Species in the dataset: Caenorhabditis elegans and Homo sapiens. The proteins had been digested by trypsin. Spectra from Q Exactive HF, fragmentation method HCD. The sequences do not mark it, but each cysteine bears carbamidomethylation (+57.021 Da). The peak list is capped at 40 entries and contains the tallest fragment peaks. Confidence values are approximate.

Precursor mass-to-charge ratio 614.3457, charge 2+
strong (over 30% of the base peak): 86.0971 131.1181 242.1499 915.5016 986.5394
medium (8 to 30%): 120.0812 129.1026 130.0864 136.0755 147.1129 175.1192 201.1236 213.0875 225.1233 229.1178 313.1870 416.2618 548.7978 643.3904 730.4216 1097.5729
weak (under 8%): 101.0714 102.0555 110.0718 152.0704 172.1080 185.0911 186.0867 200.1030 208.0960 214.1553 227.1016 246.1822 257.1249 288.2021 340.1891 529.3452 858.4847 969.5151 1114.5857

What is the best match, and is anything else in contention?
* IQAGQSNIQLR: 0.99

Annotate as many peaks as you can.
175.1192 = y1 | 288.2021 = y2 | 416.2618 = y3 | 529.3452 = y4 | 643.3904 = y5 | 730.4216 = y6 | 858.4847 = y7 | 915.5016 = y8 | 986.5394 = y9 | 242.1499 = b2 | 313.1870 = b3 | 969.5151 = y9-NH3 | 1097.5729 = y10-NH3 | 548.7978 = y10-H2O 2+ | 225.1233 = b2-NH3 | 214.1553 = a2 | 172.1080 = internal QA-CO | 186.0867 = internal GQ | 200.1030 = internal QA | 257.1249 = internal QAG | 86.0971 = imm(L/I) | 101.0714 = imm(Q)